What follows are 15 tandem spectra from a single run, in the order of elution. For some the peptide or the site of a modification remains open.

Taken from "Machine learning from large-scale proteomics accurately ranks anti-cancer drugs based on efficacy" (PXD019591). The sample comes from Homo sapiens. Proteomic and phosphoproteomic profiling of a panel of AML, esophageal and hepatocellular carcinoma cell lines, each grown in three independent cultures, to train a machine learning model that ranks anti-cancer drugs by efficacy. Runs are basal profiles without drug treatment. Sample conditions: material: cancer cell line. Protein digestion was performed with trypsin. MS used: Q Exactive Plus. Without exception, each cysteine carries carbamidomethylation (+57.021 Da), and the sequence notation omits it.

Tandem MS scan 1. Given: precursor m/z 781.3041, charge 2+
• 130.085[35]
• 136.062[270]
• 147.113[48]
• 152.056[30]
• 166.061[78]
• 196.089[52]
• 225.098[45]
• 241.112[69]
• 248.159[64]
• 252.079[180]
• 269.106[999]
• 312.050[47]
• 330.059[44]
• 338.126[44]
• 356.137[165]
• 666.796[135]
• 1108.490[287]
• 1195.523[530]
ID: MHSTGTGSS[+79.9663]CDLTK
Confidence in the match: long shot, 30%
Alternatives: MHSTGTGS[+79.9663]SCDLTK (long shot, 30%); MHSTGT[+79.9663]GSSCDLTK (long shot, 15%); MHST[+79.9663]GTGSSCDLTK (long shot, 10%)
Fragment matches, assuming the first:
  130.085 y1-NH3
  147.113 y1
  225.098 HS internal
  241.112 a2
  248.159 y2
  269.106 b2
  338.126 b3-H2O
  356.137 b3
  666.796 y13-H3PO4++
  1108.490 y11-H3PO4
  1195.523 y12-H3PO4

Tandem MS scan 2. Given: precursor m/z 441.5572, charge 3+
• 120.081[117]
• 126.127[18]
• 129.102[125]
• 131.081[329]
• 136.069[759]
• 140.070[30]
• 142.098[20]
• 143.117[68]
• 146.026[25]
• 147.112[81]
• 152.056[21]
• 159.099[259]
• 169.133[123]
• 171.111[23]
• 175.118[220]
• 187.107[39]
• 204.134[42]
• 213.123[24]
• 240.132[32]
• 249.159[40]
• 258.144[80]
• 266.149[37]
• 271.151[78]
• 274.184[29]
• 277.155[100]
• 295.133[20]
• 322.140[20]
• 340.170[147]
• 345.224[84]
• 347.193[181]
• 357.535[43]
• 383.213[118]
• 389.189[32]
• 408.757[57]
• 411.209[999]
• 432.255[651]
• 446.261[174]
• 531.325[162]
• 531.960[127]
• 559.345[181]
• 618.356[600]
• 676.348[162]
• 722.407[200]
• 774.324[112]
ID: RNS[+79.9663]APVSVSAVR
Confidence in the match: near certain, 99%
Fragment matches:
  143.117 AV-CO internal
  171.111 AV internal
  175.118 y1
  187.107 VS internal
  240.132 VSA-H2O internal
  258.144 VSA internal
  271.151 b2
  274.184 y2
  340.170 b3-H3PO4
  345.224 y3
  411.209 b4-H3PO4
  432.255 y4
  531.325 y5
  618.356 y6
  774.324 b7-H2O

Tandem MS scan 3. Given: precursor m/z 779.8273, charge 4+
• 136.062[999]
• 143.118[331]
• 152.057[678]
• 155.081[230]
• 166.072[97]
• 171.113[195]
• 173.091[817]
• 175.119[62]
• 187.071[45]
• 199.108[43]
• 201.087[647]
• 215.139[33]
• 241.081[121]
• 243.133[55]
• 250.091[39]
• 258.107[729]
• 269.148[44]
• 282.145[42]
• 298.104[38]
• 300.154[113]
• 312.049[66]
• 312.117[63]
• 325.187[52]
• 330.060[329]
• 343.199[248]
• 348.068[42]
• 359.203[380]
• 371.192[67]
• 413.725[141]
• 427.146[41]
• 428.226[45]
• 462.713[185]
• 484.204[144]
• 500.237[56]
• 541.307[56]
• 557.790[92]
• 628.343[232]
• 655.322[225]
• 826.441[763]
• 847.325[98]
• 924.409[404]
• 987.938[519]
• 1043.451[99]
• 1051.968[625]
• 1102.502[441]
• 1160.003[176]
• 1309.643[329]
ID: AEGLEEADTGASGCHSHPEEQPTSIS[+79.9663]PSR
Confidence in the match: very likely, 95%
Fragment matches:
  143.118 GL-CO internal
  171.113 GL internal
  173.091 a2
  175.119 y1
  187.071 EG internal
  199.108 PT internal
  201.087 b2
  215.139 LE-CO internal
  243.133 LE internal
  258.107 b3
  282.145 EGL-H2O internal
  300.154 EGL internal
  343.199 a4
  359.203 y3
  371.192 b4
  413.725 y8-H3PO4++
  428.226 y4-H3PO4
  462.713 y8++
  484.204 PEEQ internal
  500.237 b5
  541.307 y5-H3PO4
  628.343 y6-H3PO4
  655.322 y12-H3PO4++
  826.441 y8-H3PO4
  924.409 y8
  987.938 y18-H3PO4++
  1051.968 y20-H3PO4++
  1102.502 y21-H3PO4++
  1160.003 y22-H3PO4++
  1309.643 y12-H3PO4

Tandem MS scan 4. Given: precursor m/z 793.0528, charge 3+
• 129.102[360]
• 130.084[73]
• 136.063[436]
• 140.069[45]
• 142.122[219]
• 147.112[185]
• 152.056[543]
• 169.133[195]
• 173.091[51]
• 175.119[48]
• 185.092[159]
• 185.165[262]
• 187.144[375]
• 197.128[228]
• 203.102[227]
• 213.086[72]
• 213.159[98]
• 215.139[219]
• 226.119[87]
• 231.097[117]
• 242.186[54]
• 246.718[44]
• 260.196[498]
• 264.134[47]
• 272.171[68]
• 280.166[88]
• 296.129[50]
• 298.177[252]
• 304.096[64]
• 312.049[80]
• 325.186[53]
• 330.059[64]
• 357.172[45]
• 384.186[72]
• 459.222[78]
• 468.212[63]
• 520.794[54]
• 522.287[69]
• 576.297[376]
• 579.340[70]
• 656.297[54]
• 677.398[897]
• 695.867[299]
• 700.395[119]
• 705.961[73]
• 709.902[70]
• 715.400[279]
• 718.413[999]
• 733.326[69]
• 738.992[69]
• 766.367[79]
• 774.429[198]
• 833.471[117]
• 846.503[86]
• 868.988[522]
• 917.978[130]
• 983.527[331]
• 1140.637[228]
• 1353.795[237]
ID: LTTEATQT[+79.9663]PVS[+79.9663]NKKPVFDLK
Confidence in the match: likely, 70%
Alternatives: LTTEAT[+79.9663]QTPVS[+79.9663]NKKPVFDLK (long shot, 20%)
Fragment matches, assuming the first:
  129.102 y1-H2O
  130.084 y1-NH3
  147.112 y1
  173.091 AT internal
  185.092 TT-H2O internal
  187.144 a2
  197.128 b2-H2O
  203.102 TT internal
  213.086 TE-H2O internal
  215.139 b2
  231.097 TE internal
  242.186 y2-H2O
  260.196 y2
  298.177 b3-H2O
  459.222 PVFD internal
  522.287 y4
  579.340 y10-H3PO4++
  677.398 y12-H3PO4++
  700.395 y6-H2O
  718.413 y6
  846.503 y7
  917.978 y16-H3PO4++
  1353.795 y12-H3PO4

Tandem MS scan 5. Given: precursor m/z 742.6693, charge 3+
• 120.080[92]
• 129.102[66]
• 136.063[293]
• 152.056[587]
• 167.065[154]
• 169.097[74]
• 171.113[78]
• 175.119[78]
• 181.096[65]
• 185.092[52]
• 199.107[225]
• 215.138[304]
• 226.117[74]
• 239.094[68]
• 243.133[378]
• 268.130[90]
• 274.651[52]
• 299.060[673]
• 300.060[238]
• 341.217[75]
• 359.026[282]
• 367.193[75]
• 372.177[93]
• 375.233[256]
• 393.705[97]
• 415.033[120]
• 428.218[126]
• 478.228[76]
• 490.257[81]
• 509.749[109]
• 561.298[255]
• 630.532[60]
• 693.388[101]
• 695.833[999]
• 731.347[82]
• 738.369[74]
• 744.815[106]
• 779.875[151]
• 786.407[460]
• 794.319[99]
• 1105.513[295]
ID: LEEPTPAPSTSYS[+79.9663]PQADSLR
Confidence in the match: near certain, 99%
Fragment matches:
  169.097 PA internal
  171.113 PT-CO internal
  175.119 y1
  181.096 PT-H2O internal
  185.092 PS internal
  199.107 PT internal
  215.138 a2
  226.117 PQ internal
  243.133 b2
  367.193 PTPA internal
  372.177 b3
  375.233 y3
  393.705 y7++
  428.218 y8-H3PO4++
  490.257 y4
  509.749 y9-H3PO4++
  561.298 y5
  695.833 y13-H3PO4++
  731.347 y14-H3PO4++
  738.369 b7
  744.815 y13++
  779.875 y15-H3PO4++
  786.407 y7
  1105.513 y10-H3PO4

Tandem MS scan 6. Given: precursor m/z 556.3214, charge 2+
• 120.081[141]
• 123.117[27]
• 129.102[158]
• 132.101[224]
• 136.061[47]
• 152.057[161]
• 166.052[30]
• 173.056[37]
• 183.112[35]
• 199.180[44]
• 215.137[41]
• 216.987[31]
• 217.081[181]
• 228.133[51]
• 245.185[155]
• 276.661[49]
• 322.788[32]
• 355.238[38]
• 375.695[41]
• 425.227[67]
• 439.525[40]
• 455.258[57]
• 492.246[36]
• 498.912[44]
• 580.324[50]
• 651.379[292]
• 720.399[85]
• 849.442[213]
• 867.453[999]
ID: [-17.0265]-QSSILNQLLL
Confidence in the match: toss-up, 60%
Fragment matches:
  132.101 y1
  228.133 LN internal
  245.185 y2
  849.442 b8-H2O
  867.453 b8

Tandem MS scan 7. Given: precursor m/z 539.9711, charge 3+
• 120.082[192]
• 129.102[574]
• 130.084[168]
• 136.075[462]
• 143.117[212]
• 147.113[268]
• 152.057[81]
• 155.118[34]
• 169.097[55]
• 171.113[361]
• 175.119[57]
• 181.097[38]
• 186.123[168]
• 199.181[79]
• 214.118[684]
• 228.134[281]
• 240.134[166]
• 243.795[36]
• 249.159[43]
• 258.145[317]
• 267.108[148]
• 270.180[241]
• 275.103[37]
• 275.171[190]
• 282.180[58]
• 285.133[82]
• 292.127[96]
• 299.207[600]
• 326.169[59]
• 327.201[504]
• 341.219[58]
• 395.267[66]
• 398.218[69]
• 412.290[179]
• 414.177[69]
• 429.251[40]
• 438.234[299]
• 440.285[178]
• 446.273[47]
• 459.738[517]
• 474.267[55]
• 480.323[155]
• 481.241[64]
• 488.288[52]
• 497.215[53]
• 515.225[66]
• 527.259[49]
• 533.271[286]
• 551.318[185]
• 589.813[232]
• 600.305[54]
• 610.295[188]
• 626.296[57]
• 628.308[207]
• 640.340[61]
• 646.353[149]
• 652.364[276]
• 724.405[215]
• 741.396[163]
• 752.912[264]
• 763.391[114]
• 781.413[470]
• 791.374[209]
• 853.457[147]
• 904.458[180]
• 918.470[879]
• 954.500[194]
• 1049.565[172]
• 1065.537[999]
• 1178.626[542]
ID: IINVLAAVKS[+79.9663]VGEPK
Confidence in the match: very likely, 90%
Fragment matches:
  129.102 y1-H2O
  130.084 y1-NH3
  147.113 y1
  199.181 a2
  299.207 AVK internal
  327.201 INV internal
  341.219 b3
  412.290 a4
  440.285 b4
  533.271 y10++
  589.813 y11++
  752.912 y14++
  1065.537 y10
  1178.626 y11

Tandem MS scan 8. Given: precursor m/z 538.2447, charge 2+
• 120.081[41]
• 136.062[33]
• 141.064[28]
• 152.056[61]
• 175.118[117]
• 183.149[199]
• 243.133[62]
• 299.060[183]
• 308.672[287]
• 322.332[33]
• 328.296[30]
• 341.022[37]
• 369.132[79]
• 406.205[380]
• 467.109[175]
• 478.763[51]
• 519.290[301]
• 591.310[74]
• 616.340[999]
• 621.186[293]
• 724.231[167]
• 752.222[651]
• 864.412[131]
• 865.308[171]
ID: ELY[+79.9663]LTSNR
Confidence in the match: toss-up, 50%
Alternatives: ELYLT[+79.9663]SNR (long shot, 25%); ELYLTS[+79.9663]NR (long shot, 15%)
Fragment matches, assuming the first:
  175.118 y1
  243.133 b2

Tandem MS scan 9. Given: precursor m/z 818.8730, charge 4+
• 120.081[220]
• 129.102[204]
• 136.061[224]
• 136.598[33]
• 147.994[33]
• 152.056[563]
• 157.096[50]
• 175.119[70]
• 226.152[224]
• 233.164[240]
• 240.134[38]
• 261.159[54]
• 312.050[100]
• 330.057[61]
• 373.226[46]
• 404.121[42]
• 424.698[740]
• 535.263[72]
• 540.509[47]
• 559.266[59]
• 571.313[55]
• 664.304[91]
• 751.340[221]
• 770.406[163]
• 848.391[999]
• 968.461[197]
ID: IFPKPNLDITEEIKEDS[+79.9663]DEMPSECISR
Confidence in the match: long shot, 35%
Alternatives: IFPKPNLDIT[+79.9663]EEIKEDSDEMPSECISR (long shot, 25%)
Fragment matches, assuming the first:
  120.081 immonium F
  175.119 y1
  226.152 PK internal
  233.164 a2
  261.159 b2
  424.698 y7++
  535.263 y4
  664.304 y5
  751.340 y6
  848.391 y7

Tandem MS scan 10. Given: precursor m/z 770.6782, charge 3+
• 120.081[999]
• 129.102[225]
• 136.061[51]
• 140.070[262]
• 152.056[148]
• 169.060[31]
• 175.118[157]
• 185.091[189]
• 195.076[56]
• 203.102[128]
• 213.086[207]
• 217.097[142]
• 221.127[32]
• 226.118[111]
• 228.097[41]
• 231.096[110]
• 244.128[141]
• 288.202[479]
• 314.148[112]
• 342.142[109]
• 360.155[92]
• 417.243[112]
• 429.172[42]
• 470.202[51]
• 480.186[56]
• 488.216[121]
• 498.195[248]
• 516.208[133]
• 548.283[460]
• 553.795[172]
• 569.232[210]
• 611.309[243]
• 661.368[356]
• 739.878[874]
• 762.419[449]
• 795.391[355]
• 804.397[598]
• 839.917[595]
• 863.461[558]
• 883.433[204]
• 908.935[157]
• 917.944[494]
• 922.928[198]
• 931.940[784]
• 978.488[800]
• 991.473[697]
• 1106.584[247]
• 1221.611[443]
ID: ETFS[+79.9663]SAEGTVDKDTTIMELR
Confidence in the match: very likely, 90%
Alternatives: ETFSS[+79.9663]AEGTVDKDTTIMELR (long shot, 5%)
Fragment matches, assuming the first:
  120.081 immonium F
  175.118 y1
  203.102 a2
  213.086 b2-H2O
  231.096 b2
  244.128 DK internal
  288.202 y2
  360.155 b3-H2O
  417.243 y3
  548.283 y4
  553.795 y9++
  611.309 y10++
  661.368 y5
  739.878 y13++
  762.419 y6
  795.391 y14-H2O++
  804.397 y14++
  839.917 y15++
  863.461 y7
  883.433 y16++
  917.944 y17-H3PO4++
  978.488 y8
  991.473 y18-H3PO4++
  1106.584 y9
  1221.611 y10

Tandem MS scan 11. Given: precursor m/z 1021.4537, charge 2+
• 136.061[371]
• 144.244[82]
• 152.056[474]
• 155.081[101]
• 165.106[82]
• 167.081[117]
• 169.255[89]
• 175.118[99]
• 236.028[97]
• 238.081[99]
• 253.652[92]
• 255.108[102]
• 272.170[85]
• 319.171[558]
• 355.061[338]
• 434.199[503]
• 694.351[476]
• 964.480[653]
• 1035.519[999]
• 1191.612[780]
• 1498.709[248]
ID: FTS[+79.9663]QGSYGVAGNVFIDSGR
Confidence in the match: toss-up, 55%
Alternatives: FT[+79.9663]SQGSYGVAGNVFIDSGR (long shot, 30%)
Fragment matches, assuming the first:
  175.118 y1
  319.171 y3
  434.199 y4
  694.351 y6
  964.480 y9
  1035.519 y10
  1191.612 y12
  1498.709 y15

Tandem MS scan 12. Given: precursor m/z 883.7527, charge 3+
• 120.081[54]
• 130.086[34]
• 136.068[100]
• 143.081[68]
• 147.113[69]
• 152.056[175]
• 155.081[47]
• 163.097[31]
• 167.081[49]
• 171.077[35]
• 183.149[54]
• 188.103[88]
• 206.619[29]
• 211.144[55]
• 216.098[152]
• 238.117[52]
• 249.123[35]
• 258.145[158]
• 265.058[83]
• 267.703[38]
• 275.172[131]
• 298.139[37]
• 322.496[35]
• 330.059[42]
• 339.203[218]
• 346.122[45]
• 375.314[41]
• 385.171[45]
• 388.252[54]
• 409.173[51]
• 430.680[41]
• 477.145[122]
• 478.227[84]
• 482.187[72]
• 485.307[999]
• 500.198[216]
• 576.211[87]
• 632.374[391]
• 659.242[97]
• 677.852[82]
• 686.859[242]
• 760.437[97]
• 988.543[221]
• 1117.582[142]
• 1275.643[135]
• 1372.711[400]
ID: NTPS[+79.9663]PDVTLGTNPGTEDIQFPIQK
Confidence in the match: likely, 65%
Alternatives: NTPSPDVT[+79.9663]LGTNPGTEDIQFPIQK (long shot, 20%)
Fragment matches, assuming the first:
  120.081 immonium F
  130.086 y1-NH3
  147.113 y1
  155.081 PG internal
  183.149 PI-CO internal
  188.103 a2
  211.144 PI internal
  216.098 b2
  258.145 y2-NH3
  265.058 PS[+79.9663] internal
  275.172 y2
  339.203 PIQ internal
  346.122 TED internal
  385.171 PGTE internal
  388.252 y3
  485.307 y4
  500.198 PGTED internal
  632.374 y5
  677.852 y12-H2O++
  686.859 y12++
  760.437 y6
  988.543 y8
  1117.582 y9
  1275.643 y11
  1372.711 y12

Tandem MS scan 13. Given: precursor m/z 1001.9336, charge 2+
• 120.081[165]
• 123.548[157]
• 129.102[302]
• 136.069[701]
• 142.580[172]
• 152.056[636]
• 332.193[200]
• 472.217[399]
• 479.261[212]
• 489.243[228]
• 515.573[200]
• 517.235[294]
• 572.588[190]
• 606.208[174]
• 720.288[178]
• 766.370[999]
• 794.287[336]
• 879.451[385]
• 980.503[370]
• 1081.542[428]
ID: YAS[+79.9663]NVCFTTLGTEFGQK
Confidence in the match: very likely, 90%
Fragment matches:
  120.081 immonium F
  129.102 y1-H2O
  332.193 y3
  479.261 y4
  517.235 b5-H3PO4
  766.370 y7
  879.451 y8
  980.503 y9
  1081.542 y10

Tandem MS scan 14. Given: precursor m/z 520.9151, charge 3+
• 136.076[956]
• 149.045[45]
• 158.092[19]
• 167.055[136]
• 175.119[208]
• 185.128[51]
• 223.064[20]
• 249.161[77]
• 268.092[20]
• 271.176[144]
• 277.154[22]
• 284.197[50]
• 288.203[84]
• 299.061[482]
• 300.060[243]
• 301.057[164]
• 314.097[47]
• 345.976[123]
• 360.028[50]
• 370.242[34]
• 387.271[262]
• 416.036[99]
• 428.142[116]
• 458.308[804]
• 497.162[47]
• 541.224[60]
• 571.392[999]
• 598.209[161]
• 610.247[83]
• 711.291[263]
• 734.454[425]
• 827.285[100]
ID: TS[+79.9663]SEDNLYLAVLR
Confidence in the match: toss-up, 40%
Alternatives: TSS[+79.9663]EDNLYLAVLR (long shot, 35%); T[+79.9663]SSEDNLYLAVLR (long shot, 25%)
Fragment matches, assuming the first:
  136.076 immonium Y
  158.092 y1-NH3
  175.119 y1
  185.128 LA internal
  249.161 LY-CO internal
  271.176 y2-NH3
  277.154 LY internal
  284.197 LAV internal
  288.203 y2
  370.242 y3-NH3
  387.271 y3
  458.308 y4
  571.392 y5
  734.454 y6
  827.285 b7

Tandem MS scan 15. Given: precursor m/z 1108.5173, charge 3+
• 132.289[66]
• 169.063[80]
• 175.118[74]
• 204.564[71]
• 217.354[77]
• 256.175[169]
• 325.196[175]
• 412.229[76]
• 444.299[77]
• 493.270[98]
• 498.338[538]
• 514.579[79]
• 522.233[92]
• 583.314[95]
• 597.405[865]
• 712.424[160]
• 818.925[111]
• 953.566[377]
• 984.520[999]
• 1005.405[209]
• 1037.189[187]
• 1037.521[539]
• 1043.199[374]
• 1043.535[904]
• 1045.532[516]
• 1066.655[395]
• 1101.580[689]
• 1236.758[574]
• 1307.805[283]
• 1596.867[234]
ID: RVS[+79.9663]SS[+79.9663]SELDLPSGDHCEAGLLQLDVPLLR
Confidence in the match: long shot, 25%
Alternatives: RVS[+79.9663]SSS[+79.9663]ELDLPSGDHCEAGLLQLDVPLLR (long shot, 25%); RVS[+79.9663]S[+79.9663]SSELDLPSGDHCEAGLLQLDVPLLR (long shot, 15%); RVSS[+79.9663]SS[+79.9663]ELDLPSGDHCEAGLLQLDVPLLR (long shot, 10%)
Fragment matches, assuming the first:
  175.118 y1
  256.175 b2
  325.196 b3-H3PO4
  412.229 b4-H3PO4
  498.338 y4
  597.405 y5
  712.424 y6
  953.566 y8
  1045.532 y19++
  1066.655 y9
  1236.758 y11
  1307.805 y12
  1596.867 y14